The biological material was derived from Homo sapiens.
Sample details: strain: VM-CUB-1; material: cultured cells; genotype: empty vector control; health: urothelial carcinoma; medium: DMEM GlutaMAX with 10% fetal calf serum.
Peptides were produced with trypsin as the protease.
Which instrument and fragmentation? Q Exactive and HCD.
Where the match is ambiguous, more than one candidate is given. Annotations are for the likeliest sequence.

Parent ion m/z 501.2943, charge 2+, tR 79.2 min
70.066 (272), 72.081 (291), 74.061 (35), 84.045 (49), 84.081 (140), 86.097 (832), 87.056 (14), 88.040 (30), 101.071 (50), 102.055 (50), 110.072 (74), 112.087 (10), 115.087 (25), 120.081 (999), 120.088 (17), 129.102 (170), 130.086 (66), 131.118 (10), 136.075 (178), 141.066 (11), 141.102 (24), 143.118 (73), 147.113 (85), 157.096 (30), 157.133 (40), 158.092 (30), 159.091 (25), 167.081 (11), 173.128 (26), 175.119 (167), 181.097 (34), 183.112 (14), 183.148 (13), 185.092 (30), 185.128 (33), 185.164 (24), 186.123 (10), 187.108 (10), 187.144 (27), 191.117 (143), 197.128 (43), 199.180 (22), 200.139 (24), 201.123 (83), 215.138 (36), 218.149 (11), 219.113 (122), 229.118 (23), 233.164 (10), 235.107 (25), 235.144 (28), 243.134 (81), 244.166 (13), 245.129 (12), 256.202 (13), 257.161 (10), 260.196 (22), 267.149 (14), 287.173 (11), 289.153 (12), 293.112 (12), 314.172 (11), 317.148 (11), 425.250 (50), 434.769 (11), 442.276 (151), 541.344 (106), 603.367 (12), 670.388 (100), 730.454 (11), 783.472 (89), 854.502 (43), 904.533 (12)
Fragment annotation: immonium P 70.066; immonium V 72.081; immonium E-H2O 84.045; immonium L/I 86.097; immonium E 102.055; immonium R-NH3 112.087; immonium F 120.081; internal-AL-CO 157.133; y(1)-NH3 158.092; y(1) 175.119; internal-AL 185.128; a(2) 191.117; internal-VP 197.128; internal-EV-CO 201.123; internal-LE-CO 215.138; b(2) 219.113; internal-EV 229.118; internal-LE 243.134; internal-ALE 314.172; y(4)-NH3 425.250; y(4) 442.276; y(5) 541.344; y(6) 670.388; y(7) 783.472; y(8) 854.502
Best candidate: FALEVPGLR (confidence 99%)
Theoretical neutral mass: 1000.5706 Da
Mass error: +3.5 ppm
Residues whose order the peaks leave open: P6-L8